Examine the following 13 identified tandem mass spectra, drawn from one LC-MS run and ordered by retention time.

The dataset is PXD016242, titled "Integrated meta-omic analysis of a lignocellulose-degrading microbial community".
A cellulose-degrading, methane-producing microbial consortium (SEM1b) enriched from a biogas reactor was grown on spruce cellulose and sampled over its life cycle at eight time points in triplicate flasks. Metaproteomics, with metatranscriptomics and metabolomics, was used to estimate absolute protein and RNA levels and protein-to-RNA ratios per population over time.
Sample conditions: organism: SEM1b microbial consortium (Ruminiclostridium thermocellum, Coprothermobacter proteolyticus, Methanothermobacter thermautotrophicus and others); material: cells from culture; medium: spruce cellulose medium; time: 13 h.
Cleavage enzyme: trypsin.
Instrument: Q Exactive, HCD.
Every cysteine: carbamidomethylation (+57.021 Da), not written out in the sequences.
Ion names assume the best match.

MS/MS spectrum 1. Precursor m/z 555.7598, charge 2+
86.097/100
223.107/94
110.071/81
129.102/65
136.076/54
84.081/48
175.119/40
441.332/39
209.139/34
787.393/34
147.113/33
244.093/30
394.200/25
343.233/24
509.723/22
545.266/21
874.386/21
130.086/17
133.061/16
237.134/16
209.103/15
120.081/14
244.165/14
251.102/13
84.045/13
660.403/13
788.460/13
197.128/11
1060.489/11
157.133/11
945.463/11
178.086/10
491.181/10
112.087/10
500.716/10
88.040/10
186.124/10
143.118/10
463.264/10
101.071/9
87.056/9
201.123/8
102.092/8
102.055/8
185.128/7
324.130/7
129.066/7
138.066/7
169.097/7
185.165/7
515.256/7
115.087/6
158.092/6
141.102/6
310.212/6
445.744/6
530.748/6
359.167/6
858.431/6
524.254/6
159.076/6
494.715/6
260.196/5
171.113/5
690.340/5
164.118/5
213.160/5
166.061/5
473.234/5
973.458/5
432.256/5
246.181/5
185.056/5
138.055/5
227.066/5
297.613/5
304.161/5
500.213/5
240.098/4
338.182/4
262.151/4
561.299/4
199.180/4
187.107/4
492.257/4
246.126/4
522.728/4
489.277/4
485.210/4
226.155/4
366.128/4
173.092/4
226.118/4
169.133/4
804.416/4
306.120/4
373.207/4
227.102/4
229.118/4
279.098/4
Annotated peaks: 110.071 imm. H; 136.076 imm. Y; 175.119 y1; 209.139 a2; 874.386 y7; 237.134 b2; 120.081 imm. F; 112.087 imm. R-NH3; 158.092 y1-NH3; 973.458 y8
Possible peptides:
* HVAYSACFR (90%)
Modified residues: only the fixed ones | Calculated monoisotopic mass: 1109.5076 Da | Precursor mass error: -2.3 ppm | Bonds covered: 3 of 8 | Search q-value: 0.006 | Order not shown by the fragments: A3-F8
Probable co-eluting peptide: SYDQIDSAPEEKER, 3+, precursor 556.25. Ions: 251.102 b2; 304.161 y2; 366.128 b3; 432.256 y3; 561.299 y4; 690.340 y5; 787.393 y6; 858.431 y7; 945.463 y8; 1060.489 y9

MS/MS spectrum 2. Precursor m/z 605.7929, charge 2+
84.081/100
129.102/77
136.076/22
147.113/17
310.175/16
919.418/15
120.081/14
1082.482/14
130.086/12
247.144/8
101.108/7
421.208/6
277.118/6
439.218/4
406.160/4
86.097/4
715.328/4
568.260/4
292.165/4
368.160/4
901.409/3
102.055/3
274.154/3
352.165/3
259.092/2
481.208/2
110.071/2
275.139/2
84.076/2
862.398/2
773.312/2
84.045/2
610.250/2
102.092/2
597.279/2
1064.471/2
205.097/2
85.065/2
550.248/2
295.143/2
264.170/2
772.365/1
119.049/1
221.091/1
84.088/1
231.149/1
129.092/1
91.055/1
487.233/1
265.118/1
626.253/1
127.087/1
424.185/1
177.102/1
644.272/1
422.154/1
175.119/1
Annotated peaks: 84.081 imm. K-NH3; 129.102 y1-H2O; 136.076 imm. Y; 147.113 y1; 310.175 y2; 919.418 y7; 120.081 imm. F; 1082.482 y8; 130.086 y1-NH3; 101.108 a1; 421.208 y3-H2O; 439.218 y3; 406.160 internal FEE; 715.328 y5; 568.260 y4; 292.165 b2; 368.160 internal YGF; 901.409 b7; 102.055 imm. E; 274.154 b2-H2O; 352.165 internal GFF; 481.208 internal GFFE; 275.139 b2-NH3; 862.398 y6; 84.045 imm. E-H2O; 597.279 precursor-NH3(2+); 1064.471 b8; 550.248 y4-H2O; 264.170 a2; 772.365 b6; 424.185 internal FFE; 422.154 internal EEY
Possible peptides:
* KYGFFEEYK (99%)
Modified residues: none | Calculated monoisotopic mass: 1209.5706 Da | Precursor mass error: +0.5 ppm | Bonds covered: 8 of 8 | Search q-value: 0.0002 | Order not shown by the fragments: none

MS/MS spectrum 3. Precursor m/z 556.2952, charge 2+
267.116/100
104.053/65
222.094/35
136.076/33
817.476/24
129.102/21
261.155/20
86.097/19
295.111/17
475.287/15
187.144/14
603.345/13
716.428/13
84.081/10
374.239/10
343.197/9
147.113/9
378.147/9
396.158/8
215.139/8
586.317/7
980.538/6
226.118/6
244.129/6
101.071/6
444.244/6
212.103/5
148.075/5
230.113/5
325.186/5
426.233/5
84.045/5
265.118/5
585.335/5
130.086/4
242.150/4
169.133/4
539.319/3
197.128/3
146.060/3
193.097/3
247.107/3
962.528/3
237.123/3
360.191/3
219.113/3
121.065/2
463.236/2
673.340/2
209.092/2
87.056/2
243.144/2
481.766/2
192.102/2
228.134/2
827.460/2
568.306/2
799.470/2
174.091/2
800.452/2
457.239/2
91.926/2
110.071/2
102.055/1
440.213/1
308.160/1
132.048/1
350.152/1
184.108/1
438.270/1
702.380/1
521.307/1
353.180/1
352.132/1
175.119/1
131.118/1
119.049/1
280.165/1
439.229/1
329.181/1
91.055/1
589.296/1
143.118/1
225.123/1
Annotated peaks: 267.116 a2; 104.053 imm. M; 136.076 imm. Y; 817.476 y7; 129.102 y1-H2O; 261.155 y2; 86.097 imm. L/I; 295.111 b2; 475.287 y4; 187.144 internal TI-CO; 603.345 y5; 716.428 y6; 84.081 imm. K-NH3; 374.239 y3; 343.197 internal TIQ; 147.113 y1; 378.147 b3-H2O; 396.158 b3; 215.139 internal TI; 586.317 y5-NH3; 980.538 y8; 244.129 y2-NH3; 101.071 imm. Q; 444.244 internal TIQT; 212.103 internal QT-H2O; 230.113 internal QT; 325.186 internal TIQ-H2O; 84.045 imm. Q-NH3; 265.118 internal YT; 585.335 y5-H2O; 130.086 y1-NH3; 242.150 internal IQ; 197.128 internal TI-H2O; 247.107 internal YT-H2O; 962.528 y8-H2O; 237.123 internal YT-CO; 87.056 imm. N; 243.144 y2-H2O; 481.766 y8-H2O(2+); 228.134 internal LN; 799.470 y7-H2O; 800.452 y7-NH3; 457.239 internal QTLN; 329.181 internal TLN
Possible peptides:
* MYTIQTLNK (99%)
Modified residues: none | Calculated monoisotopic mass: 1110.5743 Da | Precursor mass error: +1.4 ppm | Bonds covered: 8 of 8 | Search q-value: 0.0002 | Order not shown by the fragments: none

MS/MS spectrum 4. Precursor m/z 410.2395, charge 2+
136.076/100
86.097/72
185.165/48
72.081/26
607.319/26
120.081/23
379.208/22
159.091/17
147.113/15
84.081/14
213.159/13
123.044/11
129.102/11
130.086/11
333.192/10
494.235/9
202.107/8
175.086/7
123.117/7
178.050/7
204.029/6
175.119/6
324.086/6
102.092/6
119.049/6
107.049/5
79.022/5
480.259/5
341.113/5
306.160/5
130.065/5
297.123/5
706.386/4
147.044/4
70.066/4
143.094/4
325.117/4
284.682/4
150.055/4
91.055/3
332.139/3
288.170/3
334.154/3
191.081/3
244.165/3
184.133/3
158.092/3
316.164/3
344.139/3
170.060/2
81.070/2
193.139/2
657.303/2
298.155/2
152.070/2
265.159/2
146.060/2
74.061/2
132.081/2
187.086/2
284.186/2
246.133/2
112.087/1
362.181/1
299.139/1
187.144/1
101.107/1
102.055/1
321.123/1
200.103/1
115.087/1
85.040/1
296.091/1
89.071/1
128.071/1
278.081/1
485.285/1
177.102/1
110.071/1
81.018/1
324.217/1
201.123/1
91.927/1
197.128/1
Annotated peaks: 86.097 imm. L/I; 185.165 a2; 72.081 imm. V; 607.319 y5; 120.081 imm. F; 379.208 y3; 213.159 b2; 494.235 y4; 175.119 y1; 706.386 y6; 158.092 y1-NH3; 112.087 imm. R-NH3; 362.181 y3-NH3
Possible peptides:
* LVLDGFR (95%)
Modified residues: none | Calculated monoisotopic mass: 818.4650 Da | Precursor mass error: -0.7 ppm | Bonds covered: 5 of 6 | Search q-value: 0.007 | Order not shown by the fragments: G5-F6

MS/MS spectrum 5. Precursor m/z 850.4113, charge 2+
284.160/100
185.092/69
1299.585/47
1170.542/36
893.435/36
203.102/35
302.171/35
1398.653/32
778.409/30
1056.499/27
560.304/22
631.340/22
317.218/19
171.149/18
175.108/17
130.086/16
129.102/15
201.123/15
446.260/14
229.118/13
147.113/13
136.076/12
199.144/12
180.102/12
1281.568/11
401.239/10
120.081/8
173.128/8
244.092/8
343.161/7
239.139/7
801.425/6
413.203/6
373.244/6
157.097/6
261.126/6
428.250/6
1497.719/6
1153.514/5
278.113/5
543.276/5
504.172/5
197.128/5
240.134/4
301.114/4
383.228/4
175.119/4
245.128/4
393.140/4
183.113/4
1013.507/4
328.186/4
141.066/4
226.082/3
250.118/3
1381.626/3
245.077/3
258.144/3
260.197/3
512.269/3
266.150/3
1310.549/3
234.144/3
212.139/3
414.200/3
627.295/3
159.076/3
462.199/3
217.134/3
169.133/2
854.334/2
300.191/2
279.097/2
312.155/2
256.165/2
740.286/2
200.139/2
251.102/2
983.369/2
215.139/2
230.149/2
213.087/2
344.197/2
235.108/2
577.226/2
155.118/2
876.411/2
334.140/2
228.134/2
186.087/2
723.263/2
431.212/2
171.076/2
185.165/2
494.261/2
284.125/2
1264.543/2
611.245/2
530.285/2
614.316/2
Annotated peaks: 284.160 b3-H2O; 185.092 b2-H2O; 1299.585 y11; 1170.542 y10; 893.435 y8; 203.102 b2; 302.171 b3; 1398.653 y12; 778.409 y7; 1056.499 y9; 560.304 y5; 631.340 y6; 317.218 y3; 171.149 internal VV-CO; 175.108 a2; 130.086 y1-NH3; 129.102 y1-H2O; 201.123 internal TV; 446.260 y4; 229.118 internal VE; 147.113 y1; 136.076 imm. Y; 199.144 internal VV; 1281.568 y11-H2O; 401.239 b4; 120.081 imm. F; 173.128 internal TV-CO; 244.092 internal EN; 343.161 internal VEN; 373.244 a4; 428.250 y4-H2O; 1497.719 y13; 1153.514 y10-NH3; 278.113 internal NY; 543.276 y5-NH3; 301.114 internal NEG; 383.228 b4-H2O; 393.140 internal NYD; 183.113 internal TV-H2O; 328.186 internal VVE; 226.082 internal EN-H2O; 250.118 internal NY-CO; 1381.626 y12-NH3; 260.197 y2; 512.269 b5-H2O; 414.200 internal NEGL; 627.295 b6-NH3; 462.199 internal FANE; 300.191 y3-NH3; 279.097 internal YD; 251.102 internal YD-CO; 876.411 y8-NH3; 334.140 internal DFA; 186.087 internal AN; 530.285 b5; 614.316 y6-NH3
Possible peptides:
* TTVVENYDFANEGLK (99%)
Modified residues: none | Calculated monoisotopic mass: 1698.8101 Da | Precursor mass error: -1.2 ppm | Bonds covered: 13 of 14 | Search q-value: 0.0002 | Order not shown by the fragments: none

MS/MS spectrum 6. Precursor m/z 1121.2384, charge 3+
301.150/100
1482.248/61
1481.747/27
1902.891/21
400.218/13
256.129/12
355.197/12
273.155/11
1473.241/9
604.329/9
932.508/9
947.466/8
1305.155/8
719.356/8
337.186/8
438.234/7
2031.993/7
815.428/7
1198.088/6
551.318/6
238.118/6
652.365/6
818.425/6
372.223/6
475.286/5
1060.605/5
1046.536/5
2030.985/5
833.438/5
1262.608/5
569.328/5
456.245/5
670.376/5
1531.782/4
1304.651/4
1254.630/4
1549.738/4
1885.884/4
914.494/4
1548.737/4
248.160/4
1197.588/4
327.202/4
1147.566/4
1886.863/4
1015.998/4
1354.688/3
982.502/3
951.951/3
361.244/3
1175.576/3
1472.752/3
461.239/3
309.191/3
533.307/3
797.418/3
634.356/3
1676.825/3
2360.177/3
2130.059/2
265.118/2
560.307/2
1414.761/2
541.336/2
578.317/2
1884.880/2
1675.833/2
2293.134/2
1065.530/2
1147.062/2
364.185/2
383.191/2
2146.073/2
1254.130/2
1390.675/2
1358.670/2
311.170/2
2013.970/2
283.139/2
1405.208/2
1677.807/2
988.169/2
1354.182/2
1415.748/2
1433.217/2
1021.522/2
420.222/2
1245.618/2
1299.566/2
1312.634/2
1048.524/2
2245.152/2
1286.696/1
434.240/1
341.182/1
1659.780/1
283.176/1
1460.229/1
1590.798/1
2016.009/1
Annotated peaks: 301.150 b3; 1482.248 y27(2+)+i; 1481.747 y27(2+); 1902.891 y17; 400.218 b4; 256.129 internal PGT; 355.197 internal KPE; 273.155 a3; 1473.241 y27-NH3(2+); 604.329 y5; 947.466 y8; 1305.155 y23(2+)+i; 719.356 y6; 337.186 internal KPE-H2O; 2031.993 y18+i; 1198.088 y21(2+)+i; 238.118 internal PGT-H2O; 818.425 y7; 372.223 a4; 475.286 y4; 1046.536 y9; 2030.985 y18; 1262.608 y11; 569.328 internal PGTVTL; 456.245 internal PGTVT; 1304.651 y23(2+); 1254.630 y22(2+)+i; 1549.738 y14+i; 1885.884 y17-H2O+i; 1548.737 y14; 248.160 y2; 1197.588 y21(2+); 1147.566 y20(2+)+i; 1015.998 y18(2+); 1354.688 y24(2+)+i; 951.951 y17(2+); 361.244 y3; 1175.576 y10; 1472.752 y27-H2O(2+); 2130.059 y19; 265.118 internal TY; 1884.880 y17-H2O; 2293.134 y20; 1065.530 y19(2+); 1147.062 y20(2+); 364.185 internal TYV; 383.191 b4-NH3; 1254.130 y22(2+); 1390.675 y12; 2013.970 y18-NH3; 283.139 b3-H2O; 1354.182 y24(2+); 1433.217 y26(2+); 1245.618 y22-NH3(2+); 1659.780 y15-NH3
Possible peptides:
* SNVVPGTVTLTYVKPEQGTQSEVEVDENLTK (99%)
Modified residues: none | Calculated monoisotopic mass: 3360.6937 Da | Precursor mass error: -0.1 ppm | Bonds covered: 23 of 30 | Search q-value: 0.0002 | Order not shown by the fragments: S1-V3, G6-T7, P15-Q17, G18-T19, T30-K31

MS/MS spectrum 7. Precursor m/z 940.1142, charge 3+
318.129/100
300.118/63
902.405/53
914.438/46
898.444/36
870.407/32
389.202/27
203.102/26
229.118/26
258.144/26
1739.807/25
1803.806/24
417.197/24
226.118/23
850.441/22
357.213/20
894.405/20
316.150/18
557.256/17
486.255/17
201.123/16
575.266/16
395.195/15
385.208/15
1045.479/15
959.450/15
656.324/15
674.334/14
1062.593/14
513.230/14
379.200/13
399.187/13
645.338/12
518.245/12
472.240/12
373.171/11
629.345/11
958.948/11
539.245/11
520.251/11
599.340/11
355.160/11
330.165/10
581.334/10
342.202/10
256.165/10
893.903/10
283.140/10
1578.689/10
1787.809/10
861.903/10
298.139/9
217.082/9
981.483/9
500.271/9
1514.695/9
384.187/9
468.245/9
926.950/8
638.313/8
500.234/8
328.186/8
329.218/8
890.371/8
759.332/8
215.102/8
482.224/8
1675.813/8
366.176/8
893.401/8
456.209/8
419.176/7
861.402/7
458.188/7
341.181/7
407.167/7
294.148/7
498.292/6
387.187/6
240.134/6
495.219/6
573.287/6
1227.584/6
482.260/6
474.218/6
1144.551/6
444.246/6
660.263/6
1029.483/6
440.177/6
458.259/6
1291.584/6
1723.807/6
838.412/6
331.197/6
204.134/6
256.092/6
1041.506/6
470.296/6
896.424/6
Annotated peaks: 318.129 b3; 300.118 b3-H2O; 902.405 y16(2+); 914.438 y8; 870.407 y16-CH4SO(2+); 389.202 a4; 203.102 b2; 258.144 internal VTG; 1739.807 y16-CH4SO; 1803.806 y16; 417.197 b4; 850.441 y8-CH4SO; 357.213 internal VTGV; 894.405 y16-H2O(2+)+2i; 316.150 internal TDV; 557.256 b6-H2O; 575.266 b6; 395.195 y3; 385.208 internal GVVE; 1045.479 y9; 959.450 y17(2+)+i; 656.324 b7-H2O; 674.334 b7; 513.230 internal PQGTE; 399.187 b4-H2O; 645.338 y5; 518.245 b5; 373.171 internal DVTG; 958.948 y17(2+); 520.251 internal PGDHI; 342.202 internal VEL; 256.165 internal GVV; 893.903 y16-H2O(2+)+i; 283.140 internal PQG; 1578.689 y14; 298.139 internal TDV-H2O; 981.483 y9-CH4SO; 1514.695 y14-CH4SO; 384.187 internal PQGT; 468.245 internal ELPQ; 926.950 y17-CH4SO(2+); 500.234 b5-H2O; 328.186 internal VVE; 366.176 internal DHI; 893.401 y16-H2O(2+); 407.167 internal PGDH; 294.148 y2; 240.134 internal VTG-H2O; 1227.584 y11-CH4SO; 1144.551 y10; 660.263 internal PQGTEM[Oxidation]; 1291.584 y11; 331.197 y3-CH4SO; 896.424 y8-H2O
Possible peptides:
* TTDVTGVVELPQGTEM[Oxidation]VMPGDHITM[Oxidation]K (98%)
Modified residues: oxidation on M16 and oxidation on M25 | Calculated monoisotopic mass: 2817.3235 Da | Precursor mass error: -1.0 ppm | Bonds covered: 16 of 25 | Order not shown by the fragments: V8-E9, P11-Q12, G13-E15, P19-D21, H22-I23, M25-K26

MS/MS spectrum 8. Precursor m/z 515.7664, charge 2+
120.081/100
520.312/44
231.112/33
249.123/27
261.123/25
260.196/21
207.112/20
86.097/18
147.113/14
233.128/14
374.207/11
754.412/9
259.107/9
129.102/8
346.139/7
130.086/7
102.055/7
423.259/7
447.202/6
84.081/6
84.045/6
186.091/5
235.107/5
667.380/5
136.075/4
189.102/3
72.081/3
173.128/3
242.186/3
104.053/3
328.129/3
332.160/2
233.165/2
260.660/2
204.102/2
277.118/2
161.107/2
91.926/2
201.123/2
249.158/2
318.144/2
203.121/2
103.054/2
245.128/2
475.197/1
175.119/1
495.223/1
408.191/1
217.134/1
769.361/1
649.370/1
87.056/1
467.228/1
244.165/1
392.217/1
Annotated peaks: 120.081 imm. F; 520.312 y4; 249.123 a2; 261.123 internal PY; 260.196 y2; 207.112 internal FS-CO; 86.097 imm. L/I; 147.113 y1; 233.128 internal PY-CO; 374.207 internal PYL; 754.412 y6; 259.107 b2-H2O; 129.102 y1-H2O; 346.139 b3-H2O; 130.086 y1-NH3; 102.055 a1; 423.259 y3; 84.081 imm. K-NH3; 84.045 imm. E-H2O; 235.107 internal FS; 667.380 y5; 136.075 imm. Y; 242.186 y2-H2O; 332.160 internal SFP; 260.660 y4(2+); 277.118 b2; 245.128 internal FP; 495.223 internal SFPY; 408.191 internal FPY; 217.134 internal FP-CO
Possible peptides:
* EFSFPYLK (99%)
Modified residues: none | Calculated monoisotopic mass: 1029.5171 Da | Precursor mass error: +1.1 ppm | Bonds covered: 6 of 7 | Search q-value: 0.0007 | Order not shown by the fragments: E1-F2

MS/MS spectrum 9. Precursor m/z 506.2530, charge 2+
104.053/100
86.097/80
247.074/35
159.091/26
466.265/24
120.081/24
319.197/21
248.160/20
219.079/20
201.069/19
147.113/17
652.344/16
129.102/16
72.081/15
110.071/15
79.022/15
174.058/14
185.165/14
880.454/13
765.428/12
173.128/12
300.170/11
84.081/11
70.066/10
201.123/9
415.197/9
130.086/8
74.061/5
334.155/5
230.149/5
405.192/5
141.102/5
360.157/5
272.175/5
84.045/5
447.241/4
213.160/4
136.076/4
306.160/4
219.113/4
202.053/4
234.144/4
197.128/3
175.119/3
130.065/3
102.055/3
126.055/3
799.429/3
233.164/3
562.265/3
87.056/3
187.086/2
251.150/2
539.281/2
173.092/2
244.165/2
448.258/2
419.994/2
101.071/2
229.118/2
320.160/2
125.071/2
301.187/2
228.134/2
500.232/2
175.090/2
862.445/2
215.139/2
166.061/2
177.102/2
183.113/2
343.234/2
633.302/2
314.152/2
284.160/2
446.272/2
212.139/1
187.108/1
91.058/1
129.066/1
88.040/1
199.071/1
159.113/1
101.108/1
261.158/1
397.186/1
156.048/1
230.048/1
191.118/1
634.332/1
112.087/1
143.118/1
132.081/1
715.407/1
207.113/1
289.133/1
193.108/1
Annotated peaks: 104.053 imm. M; 86.097 imm. L/I; 247.074 b2; 159.091 imm. W; 466.265 y4; 120.081 imm. F; 319.197 y3; 248.160 y2; 219.079 a2; 147.113 y1; 652.344 y5; 129.102 y1-H2O; 880.454 y7; 765.428 y6; 300.170 internal LW; 84.081 imm. K-NH3; 201.123 internal DL-CO; 415.197 internal DLW; 130.086 y1-NH3; 74.061 imm. T; 334.155 internal WF; 230.149 y2-H2O; 405.192 internal WFA; 360.157 b3; 272.175 internal LW-CO; 447.241 internal LWF; 306.160 internal WF-CO; 219.113 internal FA; 562.265 internal DLWF; 173.092 internal AT; 448.258 y4-H2O; 229.118 internal DL; 320.160 internal FAT; 301.187 y3-H2O; 862.445 y7-H2O; 88.040 imm. D; 101.108 imm. K; 191.118 internal FA-CO; 634.332 y5-H2O
Possible peptides:
* MDLWFATK (99%)
Modified residues: none | Calculated monoisotopic mass: 1010.4895 Da | Precursor mass error: +1.9 ppm | Bonds covered: 7 of 7 | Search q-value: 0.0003 | Order not shown by the fragments: none

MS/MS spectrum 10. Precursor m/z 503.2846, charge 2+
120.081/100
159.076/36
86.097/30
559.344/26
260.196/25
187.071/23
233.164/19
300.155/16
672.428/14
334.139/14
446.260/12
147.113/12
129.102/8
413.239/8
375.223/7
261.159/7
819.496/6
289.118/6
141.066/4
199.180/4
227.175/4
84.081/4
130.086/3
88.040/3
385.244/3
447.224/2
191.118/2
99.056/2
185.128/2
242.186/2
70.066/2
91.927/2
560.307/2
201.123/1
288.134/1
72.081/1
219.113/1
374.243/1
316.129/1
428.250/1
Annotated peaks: 120.081 imm. F; 159.076 a2; 86.097 imm. L/I; 559.344 y5; 260.196 y2; 187.071 b2; 233.164 internal FI-CO; 300.155 internal IAD; 672.428 y6; 334.139 b3; 446.260 y4; 147.113 y1; 129.102 y1-H2O; 413.239 internal IIAD; 375.223 y3; 261.159 internal FI; 819.496 y7; 199.180 internal II-CO; 227.175 internal II; 84.081 imm. K-NH3; 130.086 y1-NH3; 88.040 a1; 447.224 b4; 191.118 internal AF-CO; 185.128 internal IA; 242.186 y2-H2O; 560.307 b5; 219.113 internal AF; 374.243 internal FII; 316.129 b3-H2O; 428.250 y4-H2O
Possible peptides:
* DAFIIADLK (99%)
Modified residues: none | Calculated monoisotopic mass: 1004.5542 Da | Precursor mass error: +0.4 ppm | Bonds covered: 7 of 8 | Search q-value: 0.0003 | Order not shown by the fragments: D1-A2

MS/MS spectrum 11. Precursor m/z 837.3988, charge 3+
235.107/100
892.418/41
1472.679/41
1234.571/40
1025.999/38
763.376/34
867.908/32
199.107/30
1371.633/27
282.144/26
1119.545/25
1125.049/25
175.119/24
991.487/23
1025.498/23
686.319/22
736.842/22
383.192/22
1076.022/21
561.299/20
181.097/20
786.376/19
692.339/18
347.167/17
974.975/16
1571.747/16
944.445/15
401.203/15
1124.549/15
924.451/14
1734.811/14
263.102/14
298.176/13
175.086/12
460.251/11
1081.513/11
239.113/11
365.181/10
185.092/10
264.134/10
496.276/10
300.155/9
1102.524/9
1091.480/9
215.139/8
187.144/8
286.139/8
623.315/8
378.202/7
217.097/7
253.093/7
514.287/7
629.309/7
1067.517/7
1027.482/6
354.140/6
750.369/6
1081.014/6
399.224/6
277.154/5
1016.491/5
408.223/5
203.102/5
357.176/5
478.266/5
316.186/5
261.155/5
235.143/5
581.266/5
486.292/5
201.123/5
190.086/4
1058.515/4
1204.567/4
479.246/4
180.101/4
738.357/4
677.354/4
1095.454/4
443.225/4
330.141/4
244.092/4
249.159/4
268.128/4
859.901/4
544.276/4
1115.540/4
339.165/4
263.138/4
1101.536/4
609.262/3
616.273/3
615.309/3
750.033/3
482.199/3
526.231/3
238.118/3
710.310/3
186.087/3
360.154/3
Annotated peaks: 235.107 a2; 892.418 y8; 1472.679 y13; 1234.571 y11; 1025.999 y18(2+)+i; 763.376 y7; 867.908 y15(2+); 199.107 internal PT; 1371.633 y12; 282.144 internal PTT-H2O; 1119.545 y10; 1125.049 y20(2+)+i; 175.119 y1; 991.487 y9; 1025.498 y18(2+); 686.319 y12(2+); 736.842 y13(2+); 1076.022 y19(2+); 561.299 y5; 181.097 internal PT-H2O; 786.376 y14(2+); 692.339 y6; 347.167 y3; 974.975 y17(2+); 1571.747 y14; 401.203 internal PTTT; 1124.549 y20(2+); 924.451 y16(2+); 1734.811 y15; 263.102 b2; 298.176 internal TTI-H2O; 460.251 y4; 239.113 internal TH; 185.092 internal TT-H2O; 300.155 internal PTT; 1102.524 y10-NH3; 215.139 internal TI; 187.144 internal TI-CO; 286.139 internal LGD; 378.202 internal TIY; 253.093 internal HD; 514.287 internal PTTTI; 1067.517 y19-NH3(2+); 354.140 internal THD; 750.369 y20(3+)+i; 277.154 internal IY; 1016.491 y18-H2O(2+); 203.102 internal TT; 357.176 internal QVE; 316.186 internal TTI; 235.143 internal YV-CO; 201.123 internal VT; 479.246 internal TTIY; 677.354 internal PTTTIY; 443.225 y4-NH3; 330.141 y3-NH3; 244.092 internal DQ; 249.159 internal IY-CO; 544.276 y5-NH3; 1115.540 y20-H2O(2+); 339.165 internal QVE-H2O; 263.138 internal YV; 1101.536 y10-H2O; 750.033 y20(3+); 482.199 internal THDQ; 360.154 b3
Possible peptides:
* DFPTTTIYVTHDQVEAMTLGDR (99%)
Modified residues: none | Calculated monoisotopic mass: 2509.1795 Da | Precursor mass error: -2.0 ppm | Bonds covered: 19 of 21 | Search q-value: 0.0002 | Order not shown by the fragments: D1-F2, G20-D21

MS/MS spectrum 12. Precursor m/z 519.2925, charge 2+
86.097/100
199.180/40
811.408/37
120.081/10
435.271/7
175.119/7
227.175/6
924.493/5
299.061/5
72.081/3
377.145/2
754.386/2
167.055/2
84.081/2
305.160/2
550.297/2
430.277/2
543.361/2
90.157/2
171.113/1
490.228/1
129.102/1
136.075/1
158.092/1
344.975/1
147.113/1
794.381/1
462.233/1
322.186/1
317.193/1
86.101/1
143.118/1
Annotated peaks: 86.097 imm. L/I; 199.180 a2; 811.408 y7; 120.081 imm. F; 435.271 y3; 175.119 y1; 227.175 b2; 924.493 y8; 377.145 internal GGFD; 754.386 y6; 305.160 y2-NH3; 550.297 y4; 171.113 internal IG; 158.092 y1-NH3; 794.381 y7-NH3; 322.186 y2; 143.118 internal IG-CO
Possible peptides:
* IIGGFDLFR (99%)
Modified residues: none | Calculated monoisotopic mass: 1036.5706 Da | Precursor mass error: -0.1 ppm | Bonds covered: 7 of 8 | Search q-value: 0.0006 | Order not shown by the fragments: G4-F5

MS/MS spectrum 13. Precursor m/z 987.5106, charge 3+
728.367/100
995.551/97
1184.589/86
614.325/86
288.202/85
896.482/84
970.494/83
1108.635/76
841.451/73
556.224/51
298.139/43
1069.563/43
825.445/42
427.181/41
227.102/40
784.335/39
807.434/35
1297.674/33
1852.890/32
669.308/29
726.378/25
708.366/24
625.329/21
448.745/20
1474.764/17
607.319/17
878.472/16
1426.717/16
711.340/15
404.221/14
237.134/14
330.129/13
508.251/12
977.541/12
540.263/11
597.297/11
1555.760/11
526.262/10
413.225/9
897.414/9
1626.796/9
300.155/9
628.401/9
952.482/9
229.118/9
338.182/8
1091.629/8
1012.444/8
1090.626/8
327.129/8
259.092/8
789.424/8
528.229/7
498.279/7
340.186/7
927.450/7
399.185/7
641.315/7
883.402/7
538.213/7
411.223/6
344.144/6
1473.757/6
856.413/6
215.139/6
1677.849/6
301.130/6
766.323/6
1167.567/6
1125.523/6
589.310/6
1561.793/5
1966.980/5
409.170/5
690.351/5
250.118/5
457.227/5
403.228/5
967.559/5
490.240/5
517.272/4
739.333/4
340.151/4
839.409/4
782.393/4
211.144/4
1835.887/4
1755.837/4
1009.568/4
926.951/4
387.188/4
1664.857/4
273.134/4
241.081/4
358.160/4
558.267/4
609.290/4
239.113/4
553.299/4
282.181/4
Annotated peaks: 728.367 y6; 995.551 b10; 1184.589 y10; 614.325 y5; 288.202 y2; 896.482 b9; 970.494 y8; 1108.635 b11; 841.451 y7; 556.224 internal PEAEE; 298.139 internal PEA; 1069.563 y9; 825.445 b8; 427.181 internal PEAE; 227.102 internal PE; 807.434 b8-H2O; 1297.674 y11; 1852.890 y16; 669.308 internal PEAEEI; 726.378 b7; 708.366 b7-H2O; 625.329 b6; 448.745 b9(2+); 607.319 b6-H2O; 878.472 b9-H2O; 1426.717 y12; 711.340 y6-NH3; 404.221 b8-H2O(2+); 237.134 b2; 330.129 internal EAE; 508.251 b5-H2O; 977.541 b10-H2O; 597.297 y5-NH3; 1555.760 y13; 526.262 b5; 413.225 b8(2+); 1626.796 y14; 952.482 y8-H2O; 229.118 internal ID; 338.182 b3; 1091.629 b11-H2O+i; 1090.626 b11-H2O; 327.129 internal PND; 259.092 internal EE; 498.279 b10(2+); 340.186 internal LPE; 927.450 y16(2+)+i; 411.223 internal LPEA; 344.144 internal DVE; 1167.567 y10-NH3; 457.227 internal EIDV; 403.228 y3; 967.559 a10; 517.272 y4; 340.151 internal EID-H2O; 211.144 internal LP; 1755.837 y15; 926.951 y16(2+); 241.081 internal EE-H2O; 358.160 internal EID; 239.113 internal HT
Possible peptides:
* VHTSTVTVAVLPEAEEIDVEINPNDLR (98%)
Modified residues: none | Calculated monoisotopic mass: 2959.5138 Da | Precursor mass error: -1.3 ppm | Bonds covered: 23 of 26 | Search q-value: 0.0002 | Order not shown by the fragments: V1-H2, S4-T5, L26-R27